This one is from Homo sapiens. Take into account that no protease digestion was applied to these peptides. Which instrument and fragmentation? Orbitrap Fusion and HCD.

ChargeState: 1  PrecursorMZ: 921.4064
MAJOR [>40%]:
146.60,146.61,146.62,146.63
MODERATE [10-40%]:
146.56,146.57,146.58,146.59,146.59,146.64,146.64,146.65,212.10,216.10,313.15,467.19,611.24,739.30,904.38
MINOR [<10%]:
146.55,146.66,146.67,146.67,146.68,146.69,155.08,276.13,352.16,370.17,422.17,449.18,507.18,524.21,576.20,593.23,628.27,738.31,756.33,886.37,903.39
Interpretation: GPNTNGSQF (confidence 98%)
Modifications: none; Formula: C38H56N12O15; Theoretical neutral mass: 920.3988 Da; Precursor mass error: +0.3 ppm; Observed mass: 920.399 Da; Stretches of unproven order: G1-P2, N3-T4, N5-S7
Peak labels: 155.08 (b2+) | 276.13 (y2-H2O+) | 352.16 (b4-H2O+) | 370.17 (b4+) | 467.19 (b5-NH3+) | 524.21 (b6-NH3+) | 611.24 (b7-NH3+) | 628.27 (b7+) | 738.31 (b8-H2O+) | 739.30 (b8-NH3+) | 756.33 (b8+) | 903.39 (precursor-H2O+) | 904.38 (precursor-NH3+)